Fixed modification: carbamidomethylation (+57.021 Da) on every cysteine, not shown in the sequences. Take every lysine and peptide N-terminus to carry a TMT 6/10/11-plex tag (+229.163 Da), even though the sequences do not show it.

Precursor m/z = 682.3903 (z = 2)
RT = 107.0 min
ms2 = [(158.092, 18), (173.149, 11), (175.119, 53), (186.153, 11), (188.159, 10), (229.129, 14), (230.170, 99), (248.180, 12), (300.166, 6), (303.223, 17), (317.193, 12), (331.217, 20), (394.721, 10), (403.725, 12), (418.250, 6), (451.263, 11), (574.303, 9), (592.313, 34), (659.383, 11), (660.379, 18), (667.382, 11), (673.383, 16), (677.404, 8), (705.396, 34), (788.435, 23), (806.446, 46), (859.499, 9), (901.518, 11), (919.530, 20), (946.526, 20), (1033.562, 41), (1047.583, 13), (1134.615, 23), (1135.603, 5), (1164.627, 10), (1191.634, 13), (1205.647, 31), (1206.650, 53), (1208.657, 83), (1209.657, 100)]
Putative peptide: TSSSITLQAAR
Posterior probability: 99%
Modifications: only the fixed ones
Molecular formula: C54[13C]4H103N16[15N]O20
Intensity explained: 56%
Bond coverage: 9 of 10
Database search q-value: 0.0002
From protein: Myosin light chain kinase, smooth muscle (MYLK, Q15746)
Measured neutral mass: 1362.766 Da
Order not shown by the fragments: none
Assigned peaks:
158.09 y1-NH3
175.12 y1
229.13 y2-NH3
230.17 whole tag
300.17 y3-NH3
303.22 a1
317.19 y3
331.22 b1
418.25 b2
574.30 b4-H2O
592.31 b4
659.38 y6
673.38 prec-H2O²⁺
677.40 a5
705.40 b5
788.44 b6-H2O
806.45 b6
859.50 y8
901.52 b7-H2O
919.53 b7
946.53 y9
1033.56 y10
1047.58 b8

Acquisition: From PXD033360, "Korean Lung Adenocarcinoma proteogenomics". The biological source of the sample is Homo sapiens. Conditions of this sample: material: lung tissue; clinical group: never-smoker lung adenocarcinoma without EGFR or ALK alteration; extract: tryptic peptides, high-pH reversed-phase fraction, global proteome; fraction: 16. The sample was digested using trypsin. Measured on Q Exactive (HCD).